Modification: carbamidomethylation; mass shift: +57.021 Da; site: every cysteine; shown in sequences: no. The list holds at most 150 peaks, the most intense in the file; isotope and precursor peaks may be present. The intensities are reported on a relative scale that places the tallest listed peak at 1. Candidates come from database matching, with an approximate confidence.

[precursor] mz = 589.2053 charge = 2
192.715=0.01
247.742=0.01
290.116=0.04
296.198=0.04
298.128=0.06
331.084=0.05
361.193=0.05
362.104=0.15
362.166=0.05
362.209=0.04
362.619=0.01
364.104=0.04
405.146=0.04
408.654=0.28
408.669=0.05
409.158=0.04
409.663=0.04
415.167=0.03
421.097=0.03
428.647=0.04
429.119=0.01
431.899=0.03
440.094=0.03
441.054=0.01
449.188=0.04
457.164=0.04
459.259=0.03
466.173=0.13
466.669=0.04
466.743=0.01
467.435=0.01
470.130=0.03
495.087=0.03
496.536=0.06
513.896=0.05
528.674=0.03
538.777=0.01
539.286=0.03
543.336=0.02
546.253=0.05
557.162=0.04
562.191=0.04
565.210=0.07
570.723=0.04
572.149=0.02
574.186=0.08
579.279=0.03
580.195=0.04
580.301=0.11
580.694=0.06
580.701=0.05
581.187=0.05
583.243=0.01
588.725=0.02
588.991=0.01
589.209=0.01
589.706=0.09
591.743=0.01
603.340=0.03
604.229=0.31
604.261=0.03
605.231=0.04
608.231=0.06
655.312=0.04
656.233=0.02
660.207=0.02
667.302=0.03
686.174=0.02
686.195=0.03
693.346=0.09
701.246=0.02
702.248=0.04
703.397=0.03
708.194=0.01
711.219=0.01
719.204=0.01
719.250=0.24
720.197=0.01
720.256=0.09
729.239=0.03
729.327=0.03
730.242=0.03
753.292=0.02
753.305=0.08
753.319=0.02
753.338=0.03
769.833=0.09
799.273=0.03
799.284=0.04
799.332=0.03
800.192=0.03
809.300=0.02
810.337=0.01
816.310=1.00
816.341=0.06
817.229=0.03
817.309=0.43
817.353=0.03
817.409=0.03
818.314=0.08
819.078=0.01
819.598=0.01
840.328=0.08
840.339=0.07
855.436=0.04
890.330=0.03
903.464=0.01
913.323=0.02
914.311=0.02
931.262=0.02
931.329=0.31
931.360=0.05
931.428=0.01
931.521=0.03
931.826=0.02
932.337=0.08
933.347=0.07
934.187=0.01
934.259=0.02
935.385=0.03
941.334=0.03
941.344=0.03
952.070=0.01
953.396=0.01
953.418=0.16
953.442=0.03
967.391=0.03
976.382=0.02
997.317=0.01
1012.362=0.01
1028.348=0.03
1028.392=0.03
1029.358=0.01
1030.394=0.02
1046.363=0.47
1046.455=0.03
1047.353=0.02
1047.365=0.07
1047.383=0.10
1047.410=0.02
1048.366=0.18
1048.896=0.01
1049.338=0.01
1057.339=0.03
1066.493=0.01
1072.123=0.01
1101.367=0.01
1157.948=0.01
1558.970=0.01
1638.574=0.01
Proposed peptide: MDDPDY(ph)WR (confidence 99%)
Mods: phosphorylation on Y6
Elemental formula: C48H65N12O19PS
Share of listed intensity explained: 50%
Cleavages seen: 6 of 7
Protein match: Ribosome biogenesis protein BOP1 (BOP1, Q14137)
Neutral mass: 1176.396 Da
Order not shown by the fragments: W7-R8
Assignments:
361.193: y2+
362.104: b3+
408.654: y5++
409.158: y5++ M+1
409.663: y5++ M+2
457.164: y6-H2O++
466.173: y6++
574.186: b5+
580.195: precursor-H2O++
580.694: precursor-NH3++
580.701: precursor-H2O++ M+1
589.209: precursor++
604.229: y3+
605.231: y3+ M+1
701.246: y4-H2O+
719.250: y4+
720.256: y4+ M+1
799.284: y5-NH3+
816.310: y5+
817.229: b6+
817.309: y5+ M+1
818.314: y5+ M+2
913.323: y6-H2O+
914.311: y6-NH3+
931.329: y6+
1028.348: y7-H2O+
1029.358: y7-H2O+ M+1
1046.363: y7+
1047.365: y7+ M+1

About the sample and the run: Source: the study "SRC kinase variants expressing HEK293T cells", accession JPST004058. The origin of the sample is Homo sapiens. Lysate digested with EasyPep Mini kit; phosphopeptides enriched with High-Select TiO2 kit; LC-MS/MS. Enzymatic digestion was performed using trypsin.